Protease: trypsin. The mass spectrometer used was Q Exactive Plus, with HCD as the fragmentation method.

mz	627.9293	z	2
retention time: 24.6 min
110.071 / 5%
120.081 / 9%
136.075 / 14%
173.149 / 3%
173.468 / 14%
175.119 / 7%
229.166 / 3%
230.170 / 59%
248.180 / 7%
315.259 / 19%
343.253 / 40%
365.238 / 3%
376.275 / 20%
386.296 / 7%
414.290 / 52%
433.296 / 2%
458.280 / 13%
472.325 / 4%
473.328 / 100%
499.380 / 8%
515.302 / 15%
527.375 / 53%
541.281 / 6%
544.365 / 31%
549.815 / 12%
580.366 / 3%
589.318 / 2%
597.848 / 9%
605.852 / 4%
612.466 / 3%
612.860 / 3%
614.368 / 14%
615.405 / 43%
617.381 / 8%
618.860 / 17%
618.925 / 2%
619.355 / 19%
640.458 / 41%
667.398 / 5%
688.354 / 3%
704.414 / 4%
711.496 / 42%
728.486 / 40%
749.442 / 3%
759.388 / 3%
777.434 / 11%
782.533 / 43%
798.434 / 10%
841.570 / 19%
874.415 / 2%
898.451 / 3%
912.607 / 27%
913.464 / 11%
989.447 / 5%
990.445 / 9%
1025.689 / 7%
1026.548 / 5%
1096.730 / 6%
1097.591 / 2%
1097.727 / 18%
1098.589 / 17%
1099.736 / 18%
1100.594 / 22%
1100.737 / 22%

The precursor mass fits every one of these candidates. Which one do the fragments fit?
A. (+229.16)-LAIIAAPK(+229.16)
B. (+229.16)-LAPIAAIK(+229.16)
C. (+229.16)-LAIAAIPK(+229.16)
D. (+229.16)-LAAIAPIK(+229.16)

(A)

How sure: 0.99
Matched peaks: 230.170 cleaved tag, 315.259 a1, 343.253 b1, 376.275 y1, 386.296 a2, 414.290 b2, 473.328 y2, 499.380 a3, 527.375 b3, 544.365 y3, 612.466 a4, 615.405 y4, 618.925 parent-H2O^2, 640.458 b4, 711.496 b5, 728.486 y5, 782.533 b6, 841.570 y6, 912.607 y7